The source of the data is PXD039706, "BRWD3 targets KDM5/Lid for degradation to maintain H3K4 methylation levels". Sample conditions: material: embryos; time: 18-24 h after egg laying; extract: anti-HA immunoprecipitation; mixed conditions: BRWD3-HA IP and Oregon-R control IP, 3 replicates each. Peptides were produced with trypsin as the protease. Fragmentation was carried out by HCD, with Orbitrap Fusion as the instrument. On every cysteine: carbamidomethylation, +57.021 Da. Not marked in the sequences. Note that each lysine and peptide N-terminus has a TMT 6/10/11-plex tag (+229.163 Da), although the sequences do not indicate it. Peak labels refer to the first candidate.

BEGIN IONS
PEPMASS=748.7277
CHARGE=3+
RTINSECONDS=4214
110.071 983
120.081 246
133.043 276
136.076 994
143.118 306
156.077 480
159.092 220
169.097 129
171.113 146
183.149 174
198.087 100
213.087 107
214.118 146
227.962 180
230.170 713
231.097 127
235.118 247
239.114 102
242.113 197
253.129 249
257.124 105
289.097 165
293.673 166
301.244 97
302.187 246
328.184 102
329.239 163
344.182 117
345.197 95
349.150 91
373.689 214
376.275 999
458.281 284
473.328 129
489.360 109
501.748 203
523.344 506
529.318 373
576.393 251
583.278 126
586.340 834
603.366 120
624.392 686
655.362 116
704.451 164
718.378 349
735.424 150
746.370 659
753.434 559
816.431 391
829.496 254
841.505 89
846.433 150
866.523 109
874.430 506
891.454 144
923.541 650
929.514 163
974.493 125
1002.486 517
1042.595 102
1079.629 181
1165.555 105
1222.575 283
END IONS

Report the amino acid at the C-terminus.
It is lysine (K).

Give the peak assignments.
y1+ +K = 376.275; y2+ +F = 523.344; y3+ +T = 624.392; y4+ +E = 753.434; y5+ +L = 866.523; y6+ +G = 923.541; y8+ +GV = 1079.629; b1+ +V = 329.239; b2+ +E = 458.281; b3+ +A = 529.318; b4+ +G = 586.340; b5+ +C = 746.370; b6+ +Q = 874.430; b7+ +Q = 1002.486; b8+ +Y = 1165.555; b9+ +G = 1222.575; y4-H2O+ = 735.424; a1+ = 301.244; a5+ = 718.378; a6+ = 846.433; a7+ = 974.493; internal GL-CO = 143.118; internal GL = 171.113; internal ET-H2O = 213.087; internal GVG = 214.118; internal ET = 231.097; internal QQ = 257.124; internal CQ = 289.097; internal LET = 344.182; internal QYG = 349.150; imm F = 120.081; imm C(cam) = 133.043; imm Y = 136.076; intact tag = 230.170

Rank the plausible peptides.
VEAGCQQYGVGLETFK (confident, 99%)

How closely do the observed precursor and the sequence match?
A theoretical m/z of 748.7293 puts the error at -2.2 ppm.

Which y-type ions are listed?
y1, y2, y3, y4, y5, y6 and y8.